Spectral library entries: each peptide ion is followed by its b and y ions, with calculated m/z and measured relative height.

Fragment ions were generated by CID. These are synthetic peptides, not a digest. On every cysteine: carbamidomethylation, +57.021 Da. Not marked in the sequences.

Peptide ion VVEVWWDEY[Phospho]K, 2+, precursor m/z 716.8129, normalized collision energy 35
'328.19' '25' = b3
'390.14' '13' = y2
'427.26' '19' = b4
'503.69' '6' = y6++
'519.19' '7' = y3
'553.22' '2' = y7++
'613.33' '24' = b5
'617.74' '14' = y8++
'634.21' '30' = y4
'667.28' '14' = y9++
'799.41' '14' = b6
'820.29' '63' = y5
'914.44' '5' = b7
'1006.37' '100' = y6
'1043.48' '7' = b8
'1105.44' '41' = y7
'1234.48' '43' = y8
'1286.51' '4' = b9
'1333.55' '2' = y9

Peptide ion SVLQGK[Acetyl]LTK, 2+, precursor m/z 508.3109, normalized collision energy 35
'147.11' '1' = y1
'187.11' '15' = b2
'248.16' '7' = y2
'300.19' '11' = b3
'361.24' '6' = y3
'415.26' '100' = y7++
'428.25' '8' = b4
'464.79' '2' = y8++
'485.27' '1' = b5
'531.35' '4' = y4
'588.37' '41' = y5
'655.38' '4' = b6
'716.43' '33' = y6
'768.46' '7' = b7
'829.51' '51' = y7
'869.51' '10' = b8

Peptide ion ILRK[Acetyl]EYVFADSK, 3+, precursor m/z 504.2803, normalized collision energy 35
'147.11' '1' = y1
'227.18' '9' = b2
'234.14' '21' = y2
'277.19' '1' = b4++
'284.14' '6' = y5++
'333.68' '11' = y6++
'341.72' '9' = b5++
'349.17' '3' = y3
'383.28' '1' = b3
'415.21' '4' = y7++
'420.21' '19' = y4
'423.25' '33' = b6++
'472.78' '56' = b7++
'546.32' '11' = b8++
'553.38' '2' = b4
'564.78' '1' = y9++
'567.28' '100' = y5
'581.83' '3' = b9++
'639.35' '53' = b10++
'642.83' '29' = y10++
'666.35' '32' = y6
'682.42' '12' = b5
'699.37' '20' = y11++
'829.41' '11' = y7
'845.49' '14' = b6
'944.56' '15' = b7

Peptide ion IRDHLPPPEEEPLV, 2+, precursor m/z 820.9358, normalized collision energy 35
'270.19' '2' = b2
'328.22' '6' = y3
'385.22' '5' = b3
'522.28' '6' = b4
'586.31' '1' = y5
'592.81' '2' = b10++
'635.36' '93' = b5
'657.33' '7' = b11++
'686.34' '4' = y12++
'705.85' '7' = b12++
'732.42' '13' = b6
'762.40' '26' = b13++
'812.40' '4' = y7
'829.47' '2' = b7
'909.46' '16' = y8
'1006.51' '100' = y9
'1055.56' '4' = b9
'1119.59' '4' = y10
'1184.61' '4' = b10
'1256.65' '2' = y11
'1313.65' '18' = b11
'1371.68' '2' = y12